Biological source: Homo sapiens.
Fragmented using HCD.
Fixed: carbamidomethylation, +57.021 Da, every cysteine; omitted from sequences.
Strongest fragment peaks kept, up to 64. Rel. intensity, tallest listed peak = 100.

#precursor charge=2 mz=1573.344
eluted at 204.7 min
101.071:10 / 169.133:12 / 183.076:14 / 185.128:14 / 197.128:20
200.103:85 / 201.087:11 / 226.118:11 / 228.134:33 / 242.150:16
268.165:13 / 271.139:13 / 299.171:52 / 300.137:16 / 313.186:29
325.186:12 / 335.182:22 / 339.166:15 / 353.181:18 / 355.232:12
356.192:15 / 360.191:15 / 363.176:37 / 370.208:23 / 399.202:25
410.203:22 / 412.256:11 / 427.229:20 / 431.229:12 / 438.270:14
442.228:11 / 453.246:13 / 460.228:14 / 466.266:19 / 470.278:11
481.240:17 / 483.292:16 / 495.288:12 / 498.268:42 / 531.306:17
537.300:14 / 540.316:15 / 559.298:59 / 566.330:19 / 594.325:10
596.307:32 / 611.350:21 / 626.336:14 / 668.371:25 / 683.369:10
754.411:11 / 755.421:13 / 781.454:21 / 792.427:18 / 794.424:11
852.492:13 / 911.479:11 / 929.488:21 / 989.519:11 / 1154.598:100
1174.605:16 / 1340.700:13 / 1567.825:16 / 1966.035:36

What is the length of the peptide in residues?
31 residues in total.

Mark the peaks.
596.307 y5
792.427 y7 +PV
929.488 y8 +H
1154.598 y11 +PGA
1340.700 y13 +SV
1567.825 y15 +VQ
1966.035 y19
200.103 b2 +AQ
299.171 b3 +V
427.229 b4 +Q
498.268 b5 +A
611.350 b6 +L
668.371 b7 +G
781.454 b8 +L
852.492 b9 +A
183.076 b2-NH3
410.203 b4-NH3
481.240 b5-NH3
594.325 b6-NH3
169.133 VP-CO internal
185.128 AL internal
197.128 VP internal
201.087 AE internal
226.118 QP internal
228.134 QV internal
242.150 ALG internal
300.137 PMA internal
313.186 QAL internal
325.186 VPGA internal
355.232 ALGL internal
356.192 QVQ internal
360.191 PVY internal
363.176 PGAH internal
370.208 QALG internal
412.256 VQAL internal
431.229 PVYA internal
460.228 PGAHP internal
559.298 PGAHPV internal
626.336 PMAVVQ internal
101.071 Q immonium

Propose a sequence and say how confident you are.
1. AQVQALGLAEAQPMAVVQSVPGAHPVPVYAF (high)

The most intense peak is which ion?
For m/z 1154.598, the assignment is y11: the last 11 residues (PGAHPVPVYAF), charge 1+.